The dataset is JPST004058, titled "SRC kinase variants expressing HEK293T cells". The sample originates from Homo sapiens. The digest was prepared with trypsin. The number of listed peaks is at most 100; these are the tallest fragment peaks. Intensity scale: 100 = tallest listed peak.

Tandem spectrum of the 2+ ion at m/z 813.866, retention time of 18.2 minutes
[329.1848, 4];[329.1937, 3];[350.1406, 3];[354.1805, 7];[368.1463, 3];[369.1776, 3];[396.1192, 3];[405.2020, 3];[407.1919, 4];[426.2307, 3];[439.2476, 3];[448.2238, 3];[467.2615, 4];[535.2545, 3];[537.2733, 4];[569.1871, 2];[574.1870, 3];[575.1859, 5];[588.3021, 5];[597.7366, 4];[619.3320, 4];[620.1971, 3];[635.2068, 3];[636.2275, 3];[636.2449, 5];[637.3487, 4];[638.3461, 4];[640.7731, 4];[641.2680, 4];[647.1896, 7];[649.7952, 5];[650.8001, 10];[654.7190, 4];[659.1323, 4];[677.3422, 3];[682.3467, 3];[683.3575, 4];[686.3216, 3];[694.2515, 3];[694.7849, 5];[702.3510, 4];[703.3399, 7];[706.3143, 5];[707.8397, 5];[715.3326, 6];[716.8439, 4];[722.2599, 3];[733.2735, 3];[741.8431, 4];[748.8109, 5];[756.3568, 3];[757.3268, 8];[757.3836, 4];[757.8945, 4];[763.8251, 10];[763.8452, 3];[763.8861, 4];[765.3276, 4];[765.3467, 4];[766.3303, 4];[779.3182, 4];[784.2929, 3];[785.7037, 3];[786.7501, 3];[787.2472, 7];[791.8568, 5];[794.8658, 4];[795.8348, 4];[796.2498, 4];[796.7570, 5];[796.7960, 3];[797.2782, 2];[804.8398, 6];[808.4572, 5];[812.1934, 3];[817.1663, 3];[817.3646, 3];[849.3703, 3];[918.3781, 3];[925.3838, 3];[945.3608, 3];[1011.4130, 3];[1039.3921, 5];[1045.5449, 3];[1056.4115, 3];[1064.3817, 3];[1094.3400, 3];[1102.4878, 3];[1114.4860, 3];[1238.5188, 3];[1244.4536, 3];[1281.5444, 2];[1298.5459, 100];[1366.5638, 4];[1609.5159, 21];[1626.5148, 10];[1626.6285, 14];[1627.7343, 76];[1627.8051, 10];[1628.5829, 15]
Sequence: SGALPQQY[Phospho]PASGENK (0.99)
Modifications: phosphorylation on Y8 | Calculated mass: 1625.7087 Da | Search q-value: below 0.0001 | Protein match: Zinc finger transcription factor Trps1 (TRPS1, Q9UHF7) | Protein positions: 863-877 | Protein's organism: Homo sapiens | Precursor neutral mass: 1625.717 Da | Residues the ladder does not order: S1-G2, P9-E13, N14-K15
Peak identities: 702.3510 is y7; 945.3608 is y8; 1298.5459 is y11; 706.3143 is y12^2+; 741.8431 is y13^2+; 329.1848 is b4; 426.2307 is b5; 682.3467 is b7; 925.3838 is b8; 1366.5638 is b13; 1056.4115 is y9-17; 640.7731 is y11-18^2+; 641.2680 is y11-17^2+; 537.2733 is b6-17; 467.2615 is LPQQ internal